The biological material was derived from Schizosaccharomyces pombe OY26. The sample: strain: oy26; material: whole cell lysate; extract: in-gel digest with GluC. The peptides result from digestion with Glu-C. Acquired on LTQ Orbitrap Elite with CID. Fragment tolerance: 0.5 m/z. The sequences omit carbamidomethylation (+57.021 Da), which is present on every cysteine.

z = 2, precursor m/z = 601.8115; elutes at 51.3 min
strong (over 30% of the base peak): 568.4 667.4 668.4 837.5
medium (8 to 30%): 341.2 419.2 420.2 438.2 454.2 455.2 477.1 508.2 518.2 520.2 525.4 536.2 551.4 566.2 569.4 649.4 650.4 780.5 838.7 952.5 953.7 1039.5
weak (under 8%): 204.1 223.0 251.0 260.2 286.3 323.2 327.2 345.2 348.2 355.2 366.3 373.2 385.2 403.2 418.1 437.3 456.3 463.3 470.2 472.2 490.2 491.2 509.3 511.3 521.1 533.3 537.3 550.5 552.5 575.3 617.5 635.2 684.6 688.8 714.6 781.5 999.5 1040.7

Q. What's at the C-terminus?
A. That is lysine (K).

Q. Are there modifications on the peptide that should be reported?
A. No, none to report.

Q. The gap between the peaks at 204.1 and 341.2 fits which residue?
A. Observed 137.1, residue mass 137.1, matched to histidine (H).

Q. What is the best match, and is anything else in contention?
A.
- YSDGLVLNHGK, 99%

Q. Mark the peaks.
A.
ion	m/z
y6+	667.4
y5+	568.4
y6+ isotope	668.4
y8+	837.5
y4+	455.2
y9+	952.5
y9++	477.1
y5+ isotope	569.4
a5+	508.2
y8++	419.2
b5+	536.2
y7+	780.5
y4-NH3+	438.2
y6-NH3+	650.4
y8+ isotope	838.7
y9+ isotope	953.7
b5-H2O+	518.2
y10+	1039.5
y3+	341.2
b2+	251.0
y4+ isotope	456.3
a2+	223.0
b9+	999.5
b6+	635.2
b5+ isotope	537.3
b3-H2O+	348.2
y7+ isotope	781.5
y2+	204.1
y3-H2O+	323.2
y4-H2O+	437.3

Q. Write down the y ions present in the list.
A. y2, y3, y4, y5, y6, y7, y8, y9 and y10.

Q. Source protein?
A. Extragenic suppressor of kinetochore protein 1 (ekc1, O74511), residues 828 to 838.